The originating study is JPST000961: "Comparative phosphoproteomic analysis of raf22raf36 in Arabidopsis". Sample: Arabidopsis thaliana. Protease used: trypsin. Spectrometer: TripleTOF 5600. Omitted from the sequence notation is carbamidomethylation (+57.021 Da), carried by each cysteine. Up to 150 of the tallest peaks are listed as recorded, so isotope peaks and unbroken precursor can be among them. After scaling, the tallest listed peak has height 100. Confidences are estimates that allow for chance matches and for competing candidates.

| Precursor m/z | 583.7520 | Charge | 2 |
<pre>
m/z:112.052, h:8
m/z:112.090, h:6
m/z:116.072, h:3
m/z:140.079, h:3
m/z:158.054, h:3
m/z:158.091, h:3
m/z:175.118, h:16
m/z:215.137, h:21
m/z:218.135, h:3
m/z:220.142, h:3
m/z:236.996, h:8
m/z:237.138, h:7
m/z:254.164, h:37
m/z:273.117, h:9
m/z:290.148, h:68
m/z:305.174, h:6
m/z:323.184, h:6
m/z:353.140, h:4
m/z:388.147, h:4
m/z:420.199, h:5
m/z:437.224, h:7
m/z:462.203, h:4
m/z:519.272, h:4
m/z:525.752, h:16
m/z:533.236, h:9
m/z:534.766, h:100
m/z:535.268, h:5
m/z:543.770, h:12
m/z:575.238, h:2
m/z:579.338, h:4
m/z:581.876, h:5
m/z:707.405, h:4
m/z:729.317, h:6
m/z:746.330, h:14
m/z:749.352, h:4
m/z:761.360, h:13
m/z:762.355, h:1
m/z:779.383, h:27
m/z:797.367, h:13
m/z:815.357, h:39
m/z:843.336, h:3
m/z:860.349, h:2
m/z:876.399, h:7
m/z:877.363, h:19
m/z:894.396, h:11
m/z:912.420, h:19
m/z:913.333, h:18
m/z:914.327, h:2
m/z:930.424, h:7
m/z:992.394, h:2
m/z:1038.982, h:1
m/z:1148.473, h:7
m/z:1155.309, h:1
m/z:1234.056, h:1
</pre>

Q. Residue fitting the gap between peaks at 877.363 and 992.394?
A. The observed gap, 115.031, agrees with the residue mass of aspartate (D), 115.027.

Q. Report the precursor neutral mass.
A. Evaluating 2 × (m/z − 1.00728) gives 1165.489 Da.

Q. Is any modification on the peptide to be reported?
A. Yes, it is modified: phosphorylation on S3.

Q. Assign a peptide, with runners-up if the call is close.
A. RPS(ph)NVAGDDR (confidence 0.99)

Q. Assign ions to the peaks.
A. 158.09 = y1-NH3+; 175.12 = y1+; 237.14 = b2-NH3+; 254.16 = b2+; 273.12 = y2-NH3+; 290.15 = y2+; 323.18 = b3-H3PO4+; 388.15 = y3-NH3+; 437.22 = b4-H3PO4+; 462.20 = y4+; 533.24 = y5+; 534.77 = p-H3PO4++; 535.27 = p-H3PO4++ 13C; 575.24 = p-NH3++; 729.32 = y7-NH3+; 746.33 = y7+; 779.38 = b8-H3PO4+; 815.36 = y8-H3PO4+; 860.35 = b8-NH3+; 877.36 = b8+; 894.40 = b9-H3PO4+; 912.42 = y9-H3PO4+; 913.33 = y8+; 992.39 = b9+